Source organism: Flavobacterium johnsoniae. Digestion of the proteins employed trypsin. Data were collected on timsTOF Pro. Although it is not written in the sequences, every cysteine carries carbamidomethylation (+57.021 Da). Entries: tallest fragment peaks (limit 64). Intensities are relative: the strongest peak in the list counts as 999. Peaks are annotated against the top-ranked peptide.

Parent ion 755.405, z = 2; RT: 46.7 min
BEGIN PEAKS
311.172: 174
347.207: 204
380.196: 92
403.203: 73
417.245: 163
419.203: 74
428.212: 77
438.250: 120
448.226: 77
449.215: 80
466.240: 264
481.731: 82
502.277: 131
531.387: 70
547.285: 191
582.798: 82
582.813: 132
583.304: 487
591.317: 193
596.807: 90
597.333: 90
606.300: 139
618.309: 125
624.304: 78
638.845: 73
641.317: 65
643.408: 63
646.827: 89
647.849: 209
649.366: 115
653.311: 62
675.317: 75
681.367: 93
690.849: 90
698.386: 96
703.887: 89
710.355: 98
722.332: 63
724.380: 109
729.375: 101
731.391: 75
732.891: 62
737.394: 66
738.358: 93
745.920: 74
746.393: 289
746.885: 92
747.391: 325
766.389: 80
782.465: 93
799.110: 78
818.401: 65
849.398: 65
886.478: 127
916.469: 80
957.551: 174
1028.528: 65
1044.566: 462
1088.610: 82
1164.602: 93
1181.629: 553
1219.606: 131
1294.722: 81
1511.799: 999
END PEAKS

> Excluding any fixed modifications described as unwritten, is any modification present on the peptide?
No, none.

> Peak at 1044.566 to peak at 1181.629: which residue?
The match is histidine (H): gap 137.063, residue mass 137.059.

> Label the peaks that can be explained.
417.25: y(5)+; 643.41: y(7)+; 957.55: y(10)+; 1044.57: y(11)+; 1181.63: y(12)+; 591.32: y(12)++; 1294.72: y(13)+; 647.85: y(13)++; 698.39: y(14)++; 466.24: b(4)+; 624.30: b(6)+; 738.36: b(7)+; 547.29: b(10)++; 1164.60: b(11)+; 582.80: b(11)++; 638.85: y(13)-H2O++; 311.17: b(3)-H2O+; 448.23: b(4)-H2O+; 449.22: b(4)-NH3+; 606.30: b(6)-H2O+; 849.40: b(8)-H2O+; 481.73: b(9)-H2O++; 710.36: a(7)+; 746.39: p-H2O++; 746.89: p-NH3++; 428.21: int ANEL

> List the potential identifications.
NTLHSANELLAAAGK (confidence 0.99)

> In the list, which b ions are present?
b4, b6, b7, b10 and b11.

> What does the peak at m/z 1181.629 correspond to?
mz=1181.629; ion=y(12)+; description=the last 12 residues (HSANELLAAAGK), charge 1+

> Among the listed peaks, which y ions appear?
y5, y7, y10, y11, y12, y13 and y14.